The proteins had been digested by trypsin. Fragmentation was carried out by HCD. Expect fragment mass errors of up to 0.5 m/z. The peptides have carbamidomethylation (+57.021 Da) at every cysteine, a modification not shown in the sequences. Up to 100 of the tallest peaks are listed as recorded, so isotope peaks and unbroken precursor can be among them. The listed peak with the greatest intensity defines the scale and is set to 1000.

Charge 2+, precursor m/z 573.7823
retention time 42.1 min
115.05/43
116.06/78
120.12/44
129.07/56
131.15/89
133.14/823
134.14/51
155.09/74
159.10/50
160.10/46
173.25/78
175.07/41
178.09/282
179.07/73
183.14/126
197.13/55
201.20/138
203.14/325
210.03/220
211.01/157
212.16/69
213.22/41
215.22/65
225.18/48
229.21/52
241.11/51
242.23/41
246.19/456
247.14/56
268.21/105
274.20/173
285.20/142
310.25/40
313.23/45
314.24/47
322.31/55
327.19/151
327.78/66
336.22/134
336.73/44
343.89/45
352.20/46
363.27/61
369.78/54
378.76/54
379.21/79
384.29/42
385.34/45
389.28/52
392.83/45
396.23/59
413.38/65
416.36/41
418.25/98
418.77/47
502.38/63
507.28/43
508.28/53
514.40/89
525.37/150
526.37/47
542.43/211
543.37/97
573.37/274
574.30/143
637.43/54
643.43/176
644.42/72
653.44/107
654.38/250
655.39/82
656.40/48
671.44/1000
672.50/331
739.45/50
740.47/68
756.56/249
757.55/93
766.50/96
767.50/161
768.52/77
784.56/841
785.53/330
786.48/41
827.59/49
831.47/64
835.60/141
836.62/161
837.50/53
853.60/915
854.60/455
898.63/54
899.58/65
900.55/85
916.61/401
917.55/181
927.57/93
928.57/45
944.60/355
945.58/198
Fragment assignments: 203.14: y2, 363.27: y3, 285.20: b2, 413.38: b3, 542.43: b4, 671.44: b5, 784.56: b6, 944.60: b7, 268.21: b2-17, 396.23: b3-17, 525.37: b4-17, 653.44: b5-18, 654.38: b5-17, 766.50: b6-18, 767.50: b6-17, 927.57: b7-17, 385.34: a3, 514.40: a4, 643.43: a5, 756.56: a6, 526.37: b4-17 iso1, 543.37: b4 iso1, 655.39: b5-17 iso1, 672.50: b5 iso1, 768.52: b6-17 iso1, 785.53: b6 iso1, 928.57: b7-17 iso1, 945.58: b7 iso1
Peptide call: QRQEELCLA
Probability correct: 99%
Modifications: only the fixed ones
Theoretical neutral mass: 1145.5499 Da
Cleavages seen: 6 of 8
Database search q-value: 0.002
Neutral mass: 1145.550 Da